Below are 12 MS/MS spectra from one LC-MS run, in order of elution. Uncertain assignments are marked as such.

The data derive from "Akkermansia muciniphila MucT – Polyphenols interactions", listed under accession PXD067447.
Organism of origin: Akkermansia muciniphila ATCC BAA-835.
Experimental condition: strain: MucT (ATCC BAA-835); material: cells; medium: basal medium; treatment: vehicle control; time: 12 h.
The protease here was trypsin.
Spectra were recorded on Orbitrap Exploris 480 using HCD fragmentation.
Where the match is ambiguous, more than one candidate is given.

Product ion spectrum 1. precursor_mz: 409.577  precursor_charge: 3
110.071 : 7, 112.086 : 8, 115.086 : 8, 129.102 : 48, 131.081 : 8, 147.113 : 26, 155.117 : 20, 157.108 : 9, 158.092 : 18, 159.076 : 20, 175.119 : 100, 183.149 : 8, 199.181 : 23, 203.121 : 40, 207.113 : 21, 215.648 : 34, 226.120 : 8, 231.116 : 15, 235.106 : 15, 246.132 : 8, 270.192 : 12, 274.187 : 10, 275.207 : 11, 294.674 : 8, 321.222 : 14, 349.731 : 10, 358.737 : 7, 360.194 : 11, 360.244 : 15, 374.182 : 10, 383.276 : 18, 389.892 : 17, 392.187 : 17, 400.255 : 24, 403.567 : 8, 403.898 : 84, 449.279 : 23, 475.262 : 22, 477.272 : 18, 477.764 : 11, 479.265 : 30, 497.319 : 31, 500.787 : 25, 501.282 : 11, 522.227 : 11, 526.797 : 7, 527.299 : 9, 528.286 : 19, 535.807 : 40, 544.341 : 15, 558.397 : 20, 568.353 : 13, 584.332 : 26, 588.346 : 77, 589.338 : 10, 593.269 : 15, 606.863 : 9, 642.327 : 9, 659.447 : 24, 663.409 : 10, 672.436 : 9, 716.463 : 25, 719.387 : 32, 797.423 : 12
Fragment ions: 175.12 -> y(1) | 274.19 -> y(2) | 215.65 -> y(3)++ | 479.27 -> y(8)++ | 535.81 -> y(9)++ | 270.19 -> b(2) | 383.28 -> b(3) | 497.32 -> b(4) | 568.35 -> b(5) | 797.42 -> b(7) | 477.27 -> b(8)++ | 526.80 -> b(9)++ | 157.11 -> y(1)-H2O | 158.09 -> y(1)-NH3 | 527.30 -> y(4)-H2O | 528.29 -> y(4)-NH3 | 642.33 -> y(5)-NH3 | 403.57 -> prec-H2O+++ | 403.90 -> prec-NH3+++ | 112.09 -> R-NH3 immonium
Ranked matches:
1) RILNANDRVR - 90%
PTMs: none | Molecular formula: C50H91N21O15 | Share of listed intensity explained: 38% | Bonds covered: 8 of 9 | Measured neutral mass: 1225.709 Da

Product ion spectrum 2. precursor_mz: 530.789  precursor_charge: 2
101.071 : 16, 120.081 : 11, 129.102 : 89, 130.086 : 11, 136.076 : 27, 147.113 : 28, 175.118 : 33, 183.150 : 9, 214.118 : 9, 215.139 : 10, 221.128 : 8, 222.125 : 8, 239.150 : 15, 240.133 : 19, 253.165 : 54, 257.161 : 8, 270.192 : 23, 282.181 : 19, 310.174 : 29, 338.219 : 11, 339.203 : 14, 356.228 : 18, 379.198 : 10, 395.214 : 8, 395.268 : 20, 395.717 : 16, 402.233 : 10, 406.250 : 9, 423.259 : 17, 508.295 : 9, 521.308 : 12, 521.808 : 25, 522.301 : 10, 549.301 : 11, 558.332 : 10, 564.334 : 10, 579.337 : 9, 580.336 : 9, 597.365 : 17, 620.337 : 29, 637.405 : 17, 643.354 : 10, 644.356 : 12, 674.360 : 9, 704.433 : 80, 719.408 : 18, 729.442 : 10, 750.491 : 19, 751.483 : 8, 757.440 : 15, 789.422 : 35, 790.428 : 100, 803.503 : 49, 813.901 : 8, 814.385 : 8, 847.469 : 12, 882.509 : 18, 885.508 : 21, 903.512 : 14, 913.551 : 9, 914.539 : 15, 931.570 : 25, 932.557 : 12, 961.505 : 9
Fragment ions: 147.11 -> y(1) | 402.23 -> y(4) | 549.30 -> y(5) | 620.34 -> y(6) | 719.41 -> y(7) | 847.47 -> y(8) | 961.51 -> y(9) | 214.12 -> b(2) | 129.10 -> y(1)-H2O | 130.09 -> y(1)-NH3 | 101.07 -> Q immonium | 120.08 -> F immonium
Ranked matches:
1) VNQVAFGPTK - 90%
PTMs: none | Molecular formula: C48H77N13O14 | Share of listed intensity explained: 20% | Bonds covered: 7 of 9 | Measured neutral mass: 1059.563 Da
Probably co-isolated: KQVPAILYK, charge 2, m/z 530.33; its peaks: 257.16 -> b(2) | 310.17 -> y(2) | 356.23 -> b(3) | 423.26 -> y(3) | 637.41 -> b(6) | 704.43 -> y(6) | 803.50 -> y(7) | 913.55 -> b(8)

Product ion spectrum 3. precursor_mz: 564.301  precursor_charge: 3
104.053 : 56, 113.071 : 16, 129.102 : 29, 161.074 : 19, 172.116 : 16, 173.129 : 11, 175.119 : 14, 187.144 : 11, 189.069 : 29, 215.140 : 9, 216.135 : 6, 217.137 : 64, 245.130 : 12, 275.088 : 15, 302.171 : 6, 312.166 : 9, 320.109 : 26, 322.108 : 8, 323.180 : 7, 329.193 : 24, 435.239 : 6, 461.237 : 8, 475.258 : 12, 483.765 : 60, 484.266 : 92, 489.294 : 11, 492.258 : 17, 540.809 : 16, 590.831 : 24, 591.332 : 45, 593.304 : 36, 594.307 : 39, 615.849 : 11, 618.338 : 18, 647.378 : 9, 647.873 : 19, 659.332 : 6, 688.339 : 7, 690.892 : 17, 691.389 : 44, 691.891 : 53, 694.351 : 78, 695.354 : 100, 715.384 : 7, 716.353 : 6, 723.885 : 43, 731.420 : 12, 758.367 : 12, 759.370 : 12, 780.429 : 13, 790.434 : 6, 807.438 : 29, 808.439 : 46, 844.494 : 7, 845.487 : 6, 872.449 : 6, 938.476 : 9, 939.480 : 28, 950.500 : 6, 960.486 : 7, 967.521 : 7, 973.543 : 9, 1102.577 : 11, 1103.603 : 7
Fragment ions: 489.29 -> y(3) | 618.34 -> y(4) | 731.42 -> y(5) | 844.49 -> y(6) | 973.54 -> y(7) | 1102.58 -> y(8) | 615.85 -> y(9)++ | 723.89 -> y(11)++ | 780.43 -> y(12)++ | 245.13 -> b(2) | 960.49 -> b(8) | 129.10 -> y(1)-H2O | 715.38 -> y(11)-NH3++ | 217.14 -> a(2) | 104.05 -> M immonium
Ranked matches:
1) MISEKEELLEWRK - 99%
PTMs: none | Molecular formula: C75H123N19O23S | Share of listed intensity explained: 22% | Bonds covered: 9 of 12 | Measured neutral mass: 1689.881 Da
Probably co-isolated: GMMLTTYPGR, charge 2, m/z 563.77; its peaks: 175.12 -> y(1) | 189.07 -> b(2) | 320.11 -> b(3) | 329.19 -> y(3) | 492.26 -> y(4) | 593.30 -> y(5) | 694.35 -> y(6) | 807.44 -> y(7) | 938.48 -> y(8)

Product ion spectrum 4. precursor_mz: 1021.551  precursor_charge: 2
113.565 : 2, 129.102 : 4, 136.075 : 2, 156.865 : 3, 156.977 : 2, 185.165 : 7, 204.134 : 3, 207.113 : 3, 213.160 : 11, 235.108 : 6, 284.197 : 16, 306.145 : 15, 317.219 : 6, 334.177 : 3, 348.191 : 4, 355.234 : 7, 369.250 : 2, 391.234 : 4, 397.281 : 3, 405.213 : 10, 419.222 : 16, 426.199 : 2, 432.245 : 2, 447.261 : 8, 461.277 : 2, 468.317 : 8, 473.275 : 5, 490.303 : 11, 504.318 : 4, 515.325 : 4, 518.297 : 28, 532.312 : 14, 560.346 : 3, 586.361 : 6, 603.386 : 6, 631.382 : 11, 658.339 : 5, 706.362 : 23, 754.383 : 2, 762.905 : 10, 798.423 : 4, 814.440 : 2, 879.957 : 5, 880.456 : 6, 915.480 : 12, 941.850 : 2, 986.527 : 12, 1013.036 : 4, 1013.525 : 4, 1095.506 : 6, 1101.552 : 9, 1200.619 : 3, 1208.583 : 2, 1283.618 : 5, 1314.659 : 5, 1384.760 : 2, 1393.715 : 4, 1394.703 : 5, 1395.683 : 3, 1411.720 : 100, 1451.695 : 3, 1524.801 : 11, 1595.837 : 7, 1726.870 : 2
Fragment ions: 204.13 -> y(2) | 317.22 -> y(3) | 432.25 -> y(4) | 658.34 -> y(6) | 814.44 -> y(7) | 915.48 -> y(8) | 986.53 -> y(9) | 1101.55 -> y(10) | 1200.62 -> y(11) | 1314.66 -> y(12) | 1411.72 -> y(13) | 706.36 -> y(13)++ | 1524.80 -> y(14) | 762.91 -> y(14)++ | 1595.84 -> y(15) | 798.42 -> y(15)++ | 879.96 -> y(16)++ | 213.16 -> b(2) | 284.20 -> b(3) | 447.26 -> b(4) | 518.30 -> b(5) | 631.38 -> b(6) | 1384.76 -> b(13) | 129.10 -> y(1)-H2O | 1393.72 -> y(13)-H2O | 1394.70 -> y(13)-NH3 | 185.17 -> a(2) | 490.30 -> a(5) | 603.39 -> a(6) | 1013.04 -> prec-NH3++ | 207.11 -> int AY-CO | 235.11 -> int AY | 306.15 -> int AYA | 334.18 -> int VAY | 348.19 -> int YAL | 405.21 -> int VAYA | 426.20 -> int PNVD | 136.08 -> Y immonium | 880.46 -> y(16)++ 13C
Ranked matches:
1) LVAYALPNVDATRPEDLGK - 99%
PTMs: none | Molecular formula: C91H148N24O29 | Share of listed intensity explained: 77% | Bonds covered: 15 of 18 | Measured neutral mass: 2041.087 Da

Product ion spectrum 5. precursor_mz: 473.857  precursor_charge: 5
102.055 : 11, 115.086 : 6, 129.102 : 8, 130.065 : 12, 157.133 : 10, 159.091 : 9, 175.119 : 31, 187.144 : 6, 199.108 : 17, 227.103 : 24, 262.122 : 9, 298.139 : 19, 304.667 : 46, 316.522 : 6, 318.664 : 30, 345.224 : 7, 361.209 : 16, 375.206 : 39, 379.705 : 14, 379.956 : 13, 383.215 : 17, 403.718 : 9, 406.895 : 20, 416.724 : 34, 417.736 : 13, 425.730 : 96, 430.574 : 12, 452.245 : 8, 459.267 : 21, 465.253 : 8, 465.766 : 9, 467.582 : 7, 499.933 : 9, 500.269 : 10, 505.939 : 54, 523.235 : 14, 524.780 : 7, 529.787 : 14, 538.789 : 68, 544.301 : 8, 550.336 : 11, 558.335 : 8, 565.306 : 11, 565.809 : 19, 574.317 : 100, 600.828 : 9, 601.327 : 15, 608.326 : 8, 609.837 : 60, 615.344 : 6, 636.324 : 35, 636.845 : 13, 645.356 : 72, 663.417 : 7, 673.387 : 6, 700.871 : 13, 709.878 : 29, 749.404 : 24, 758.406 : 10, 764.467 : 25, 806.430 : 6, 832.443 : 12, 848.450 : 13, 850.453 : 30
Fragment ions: 175.12 -> y(1) | 417.74 -> y(6)++ | 316.52 -> y(7)+++ | 574.32 -> y(9)++ | 383.22 -> y(9)+++ | 609.84 -> y(10)++ | 406.90 -> y(10)+++ | 645.36 -> y(11)++ | 430.57 -> y(11)+++ | 709.88 -> y(12)++ | 758.41 -> y(13)++ | 505.94 -> y(13)+++ | 523.24 -> b(4) | 262.12 -> b(4)++ | 636.32 -> b(5) | 318.66 -> b(5)++ | 749.40 -> b(6) | 375.21 -> b(6)++ | 850.45 -> b(7) | 425.73 -> b(7)++ | 465.77 -> y(7)-NH3++ | 565.81 -> y(9)-NH3++ | 600.83 -> y(10)-H2O++ | 601.33 -> y(10)-NH3++ | 636.85 -> y(11)-NH3++ | 700.87 -> y(12)-H2O++ | 832.44 -> b(7)-H2O | 416.72 -> b(7)-H2O++ | 465.25 -> b(8)-H2O++ | 608.33 -> a(5) | 199.11 -> int TP | 227.10 -> int PE | 298.14 -> int PEA | 102.06 -> E immonium
Ranked matches:
1) HRDNILTPEAAAELAERFRR - 99%
PTMs: none | Molecular formula: C101H165N35O31 | Share of listed intensity explained: 69% | Bonds covered: 11 of 19 | Measured neutral mass: 2364.249 Da

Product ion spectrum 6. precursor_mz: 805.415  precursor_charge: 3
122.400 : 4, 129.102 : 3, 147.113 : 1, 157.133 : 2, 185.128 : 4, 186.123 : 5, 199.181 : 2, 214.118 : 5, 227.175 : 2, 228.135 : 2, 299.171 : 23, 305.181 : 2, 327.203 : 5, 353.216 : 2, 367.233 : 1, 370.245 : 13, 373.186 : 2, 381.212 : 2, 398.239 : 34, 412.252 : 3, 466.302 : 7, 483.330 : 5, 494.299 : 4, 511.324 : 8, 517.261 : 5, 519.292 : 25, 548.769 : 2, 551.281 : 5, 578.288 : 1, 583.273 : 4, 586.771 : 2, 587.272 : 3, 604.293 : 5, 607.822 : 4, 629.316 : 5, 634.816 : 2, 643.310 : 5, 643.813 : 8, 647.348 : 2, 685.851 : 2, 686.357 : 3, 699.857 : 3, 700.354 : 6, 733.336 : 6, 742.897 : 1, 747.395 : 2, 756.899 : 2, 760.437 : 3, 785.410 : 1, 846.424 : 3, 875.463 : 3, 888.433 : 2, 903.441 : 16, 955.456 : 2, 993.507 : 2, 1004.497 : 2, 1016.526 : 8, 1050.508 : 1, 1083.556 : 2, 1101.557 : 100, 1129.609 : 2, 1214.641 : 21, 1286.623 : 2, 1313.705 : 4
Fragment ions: 147.11 -> y(1) | 305.18 -> y(3) | 517.26 -> y(5) | 604.29 -> y(6) | 733.34 -> y(7) | 846.42 -> y(8) | 903.44 -> y(9) | 1016.53 -> y(10) | 1129.61 -> y(11) | 186.12 -> b(3)++ | 888.43 -> b(7) | 586.77 -> b(9)++ | 643.31 -> b(10)++ | 699.86 -> b(11)++ | 129.10 -> y(1)-H2O | 587.27 -> y(6)-NH3 | 686.36 -> y(13)-H2O++ | 747.40 -> b(12)-H2O++
Ranked matches:
1) KNKWMAEHM[Oxidation]LLLGIESPDGTK - 90%
2) KNKWM[Oxidation]AEHMLLLGIESPDGTK - 5%
Positional isomers that this scan does not fully resolve.
PTMs: oxidation on M9 | Molecular formula: C106H172N28O32S2 | Share of listed intensity explained: 18% | Bonds covered: 12 of 20 | Measured neutral mass: 2413.223 Da

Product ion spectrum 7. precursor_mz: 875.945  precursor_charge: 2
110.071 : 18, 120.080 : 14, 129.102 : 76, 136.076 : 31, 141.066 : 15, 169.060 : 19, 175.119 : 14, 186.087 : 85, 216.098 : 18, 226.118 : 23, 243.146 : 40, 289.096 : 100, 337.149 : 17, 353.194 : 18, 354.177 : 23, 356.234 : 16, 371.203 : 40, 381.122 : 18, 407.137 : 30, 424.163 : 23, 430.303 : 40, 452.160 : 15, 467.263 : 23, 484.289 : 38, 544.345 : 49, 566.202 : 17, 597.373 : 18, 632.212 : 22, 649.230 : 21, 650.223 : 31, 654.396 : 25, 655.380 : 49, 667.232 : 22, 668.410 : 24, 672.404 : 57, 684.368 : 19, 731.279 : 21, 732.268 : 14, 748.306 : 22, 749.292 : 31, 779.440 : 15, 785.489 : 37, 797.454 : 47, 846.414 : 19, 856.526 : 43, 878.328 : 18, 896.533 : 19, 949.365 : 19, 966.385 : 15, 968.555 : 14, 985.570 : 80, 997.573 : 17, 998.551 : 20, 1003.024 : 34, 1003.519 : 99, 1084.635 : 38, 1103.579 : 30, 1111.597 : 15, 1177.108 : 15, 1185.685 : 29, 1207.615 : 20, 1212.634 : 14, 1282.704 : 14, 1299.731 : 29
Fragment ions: 430.30 -> y(4) | 544.35 -> y(5) | 672.40 -> y(6) | 785.49 -> y(7) | 856.53 -> y(8) | 985.57 -> y(9) | 1084.64 -> y(10) | 1185.69 -> y(11) | 1299.73 -> y(12) | 186.09 -> b(2) | 289.10 -> b(3) | 452.16 -> b(4) | 566.20 -> b(5) | 655.38 -> y(6)-NH3 | 1282.70 -> y(12)-NH3 | 169.06 -> b(2)-NH3 | 650.22 -> b(6)-NH3 | 748.31 -> b(7)-H2O | 749.29 -> b(7)-NH3 | 878.33 -> b(8)-NH3 | 949.37 -> b(9)-NH3 | 424.16 -> a(4) | 216.10 -> int NT | 243.15 -> int NK | 371.20 -> int QNK | 381.12 -> int NCY | 484.29 -> int IQNK | 136.08 -> Y immonium
Ranked matches:
1) ANCYNTVEAIQNKIGL - 99%
PTMs: none | Molecular formula: C75H123N21O25S | Share of listed intensity explained: 54% | Bonds covered: 11 of 15 | Measured neutral mass: 1749.875 Da

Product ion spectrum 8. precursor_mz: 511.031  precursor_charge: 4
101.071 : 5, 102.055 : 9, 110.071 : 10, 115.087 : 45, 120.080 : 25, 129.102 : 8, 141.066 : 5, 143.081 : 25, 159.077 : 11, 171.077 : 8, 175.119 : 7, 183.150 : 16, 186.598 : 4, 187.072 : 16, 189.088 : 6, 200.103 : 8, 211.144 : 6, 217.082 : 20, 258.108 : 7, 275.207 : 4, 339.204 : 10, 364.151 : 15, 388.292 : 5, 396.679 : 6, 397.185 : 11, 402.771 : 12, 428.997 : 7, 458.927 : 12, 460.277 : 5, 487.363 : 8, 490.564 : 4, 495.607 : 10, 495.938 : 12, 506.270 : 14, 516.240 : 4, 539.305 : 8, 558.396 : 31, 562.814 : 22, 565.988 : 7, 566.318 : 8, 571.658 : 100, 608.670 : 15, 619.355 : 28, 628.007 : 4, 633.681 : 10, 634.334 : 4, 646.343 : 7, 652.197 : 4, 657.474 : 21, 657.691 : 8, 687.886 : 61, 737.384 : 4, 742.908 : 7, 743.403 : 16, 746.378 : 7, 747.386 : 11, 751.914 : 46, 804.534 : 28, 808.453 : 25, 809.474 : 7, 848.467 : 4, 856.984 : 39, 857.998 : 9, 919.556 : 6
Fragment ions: 175.12 -> y(1) | 506.27 -> y(8)++ | 562.81 -> y(9)++ | 619.36 -> y(10)++ | 687.89 -> y(11)++ | 458.93 -> y(11)+++ | 751.91 -> y(12)++ | 808.45 -> y(13)++ | 539.31 -> y(13)+++ | 856.98 -> y(14)++ | 571.66 -> y(14)+++ | 633.68 -> y(16)+++ | 143.08 -> b(2) | 200.10 -> b(3) | 460.28 -> y(3)-H2O | 742.91 -> y(12)-H2O++ | 743.40 -> y(12)-NH3++ | 848.47 -> y(14)-NH3++ | 115.09 -> a(2) | 159.08 -> int GE-CO | 183.15 -> int PL-CO | 187.07 -> int GE | 211.14 -> int PL | 258.11 -> int AGE | 339.20 -> int PLQ | 101.07 -> Q immonium | 102.06 -> E immonium | 110.07 -> H immonium | 120.08 -> F immonium
Ranked matches:
1) AAGEPLQHLLGVTEFFRR - 99%
PTMs: none | Molecular formula: C93H145N27O25 | Share of listed intensity explained: 64% | Bonds covered: 10 of 17 | Measured neutral mass: 2040.095 Da

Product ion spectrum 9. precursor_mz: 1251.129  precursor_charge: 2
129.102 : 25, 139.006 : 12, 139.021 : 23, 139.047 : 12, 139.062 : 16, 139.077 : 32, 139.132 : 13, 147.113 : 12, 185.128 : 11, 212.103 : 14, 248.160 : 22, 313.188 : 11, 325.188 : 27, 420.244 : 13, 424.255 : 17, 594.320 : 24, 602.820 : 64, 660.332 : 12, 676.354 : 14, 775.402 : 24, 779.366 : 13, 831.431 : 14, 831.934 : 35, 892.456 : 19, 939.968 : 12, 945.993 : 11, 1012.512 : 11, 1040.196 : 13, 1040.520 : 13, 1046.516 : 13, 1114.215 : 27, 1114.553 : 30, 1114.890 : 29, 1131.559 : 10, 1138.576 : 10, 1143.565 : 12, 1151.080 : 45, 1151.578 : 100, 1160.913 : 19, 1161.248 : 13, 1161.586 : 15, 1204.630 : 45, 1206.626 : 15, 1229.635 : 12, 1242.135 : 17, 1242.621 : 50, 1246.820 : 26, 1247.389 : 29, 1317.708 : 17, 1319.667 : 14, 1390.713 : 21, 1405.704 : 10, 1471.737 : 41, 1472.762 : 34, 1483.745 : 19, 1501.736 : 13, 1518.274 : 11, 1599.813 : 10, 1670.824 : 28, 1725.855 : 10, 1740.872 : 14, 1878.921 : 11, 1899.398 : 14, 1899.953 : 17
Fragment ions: 1131.56 -> y(9) | 1471.74 -> y(12) | 1599.81 -> y(13) | 1151.08 -> y(19)++ | 1114.55 -> y(9)-NH3 | 1012.51 -> b(9)-H2O | 1242.14 -> prec-H2O++ | 1242.62 -> prec-NH3++ | 1151.58 -> y(19)++ 13C
Ranked matches:
1) SIPNIVFMQPKDEAEFVHMLR - 60%
Measured neutral mass: 2500.243 Da

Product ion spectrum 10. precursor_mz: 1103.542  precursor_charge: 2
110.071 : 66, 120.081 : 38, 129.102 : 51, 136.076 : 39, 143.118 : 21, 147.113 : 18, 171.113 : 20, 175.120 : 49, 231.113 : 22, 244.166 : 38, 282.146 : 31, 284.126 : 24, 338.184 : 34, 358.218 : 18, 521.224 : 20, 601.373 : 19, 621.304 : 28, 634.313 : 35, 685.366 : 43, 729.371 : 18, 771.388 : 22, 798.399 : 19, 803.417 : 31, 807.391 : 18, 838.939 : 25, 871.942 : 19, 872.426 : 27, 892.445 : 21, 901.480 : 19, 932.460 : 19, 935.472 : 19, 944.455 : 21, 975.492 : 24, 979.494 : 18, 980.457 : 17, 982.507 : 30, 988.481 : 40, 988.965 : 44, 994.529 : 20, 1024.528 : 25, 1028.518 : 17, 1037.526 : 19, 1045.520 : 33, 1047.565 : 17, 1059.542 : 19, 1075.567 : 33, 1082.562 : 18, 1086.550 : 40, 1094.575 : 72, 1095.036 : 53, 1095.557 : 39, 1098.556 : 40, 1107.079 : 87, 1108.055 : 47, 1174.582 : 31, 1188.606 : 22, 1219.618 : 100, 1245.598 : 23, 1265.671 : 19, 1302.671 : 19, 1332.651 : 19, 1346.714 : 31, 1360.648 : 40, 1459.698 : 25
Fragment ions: 175.12 -> y(1) | 685.37 -> y(6) | 944.46 -> y(8) | 1045.52 -> y(9) | 1245.60 -> y(11) | 1459.70 -> y(13) | 634.31 -> b(5) | 1095.04 -> prec-NH3++ | 136.08 -> Y immonium
Ranked matches:
1) IDYLEIVDAETMQPVAENR - 90%
PTMs: none | Molecular formula: C95H152N24O34S | Share of listed intensity explained: 16% | Bonds covered: 7 of 18 | Measured neutral mass: 2205.069 Da

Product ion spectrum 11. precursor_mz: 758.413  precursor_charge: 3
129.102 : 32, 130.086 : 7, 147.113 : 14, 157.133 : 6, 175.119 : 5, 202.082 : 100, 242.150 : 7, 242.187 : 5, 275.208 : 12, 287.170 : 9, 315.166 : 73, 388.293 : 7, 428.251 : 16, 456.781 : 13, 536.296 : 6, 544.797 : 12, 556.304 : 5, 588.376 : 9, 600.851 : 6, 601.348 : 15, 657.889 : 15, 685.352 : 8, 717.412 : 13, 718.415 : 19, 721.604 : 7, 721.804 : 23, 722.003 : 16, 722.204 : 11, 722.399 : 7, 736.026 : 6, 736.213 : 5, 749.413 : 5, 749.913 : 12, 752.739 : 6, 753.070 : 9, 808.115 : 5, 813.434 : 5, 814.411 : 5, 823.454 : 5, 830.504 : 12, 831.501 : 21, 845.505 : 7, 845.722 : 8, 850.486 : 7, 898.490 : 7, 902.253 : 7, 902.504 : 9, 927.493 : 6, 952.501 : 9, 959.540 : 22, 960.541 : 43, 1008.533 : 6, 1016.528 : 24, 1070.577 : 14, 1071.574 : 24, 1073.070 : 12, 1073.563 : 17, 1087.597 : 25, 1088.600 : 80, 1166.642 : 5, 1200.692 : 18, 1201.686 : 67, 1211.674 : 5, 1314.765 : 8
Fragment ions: 175.12 -> y(1) | 718.42 -> y(6) | 823.45 -> y(14)++ | 952.50 -> y(16)++ | 1016.53 -> y(17)++ | 1073.07 -> y(18)++ | 242.19 -> b(2) | 752.74 -> prec-NH3+++ | 753.07 -> prec-NH3+++ 13C | 1073.56 -> y(18)++ 13C
Ranked matches:
1) KLQEELLRGLMEDTISLER - 90%
PTMs: none | Molecular formula: C97H169N27O33S | Share of listed intensity explained: 11% | Bonds covered: 6 of 18 | Measured neutral mass: 2272.217 Da
Probably co-isolated: SNILQELEAEIKK, charge 2, m/z 757.93; its peaks: 147.11 -> y(1) | 202.08 -> b(2) | 275.21 -> y(2) | 315.17 -> b(3) | 388.29 -> y(3) | 428.25 -> b(4) | 588.38 -> y(5) | 685.35 -> b(6) | 830.50 -> y(7) | 959.54 -> y(8) | 1200.69 -> y(10)

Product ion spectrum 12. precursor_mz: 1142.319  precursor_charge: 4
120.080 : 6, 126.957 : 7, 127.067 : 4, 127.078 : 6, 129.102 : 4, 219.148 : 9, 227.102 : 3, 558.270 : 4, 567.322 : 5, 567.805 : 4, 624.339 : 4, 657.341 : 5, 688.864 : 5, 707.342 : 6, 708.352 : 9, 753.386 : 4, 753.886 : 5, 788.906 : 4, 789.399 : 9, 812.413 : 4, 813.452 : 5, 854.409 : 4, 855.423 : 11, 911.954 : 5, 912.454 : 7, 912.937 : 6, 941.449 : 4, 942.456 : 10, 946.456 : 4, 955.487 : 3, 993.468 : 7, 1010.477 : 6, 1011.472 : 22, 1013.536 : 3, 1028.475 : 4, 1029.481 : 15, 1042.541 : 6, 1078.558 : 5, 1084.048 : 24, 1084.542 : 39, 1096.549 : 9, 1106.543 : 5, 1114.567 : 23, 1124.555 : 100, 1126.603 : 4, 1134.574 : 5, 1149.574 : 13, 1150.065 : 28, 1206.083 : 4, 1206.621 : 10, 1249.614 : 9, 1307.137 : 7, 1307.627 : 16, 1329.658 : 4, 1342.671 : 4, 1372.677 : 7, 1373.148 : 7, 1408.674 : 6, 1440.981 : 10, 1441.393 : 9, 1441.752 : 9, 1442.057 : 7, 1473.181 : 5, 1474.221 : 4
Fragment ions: 1084.05 -> y(19)++ | 1149.57 -> y(20)++ | 1206.08 -> y(21)++ | 1249.61 -> y(22)++ | 1307.14 -> y(23)++ | 1372.68 -> y(24)++ | 813.45 -> b(7) | 1329.66 -> b(35)+++ | 1473.18 -> b(26)-H2O++ | 219.15 -> a(2) | 120.08 -> F immonium | 1084.54 -> y(19)++ 13C
Ranked matches:
1) FVPEALRPPLMELEEAMDSIMPSSEYRDALQDLLVNYAGR - 60%
Measured neutral mass: 4565.247 Da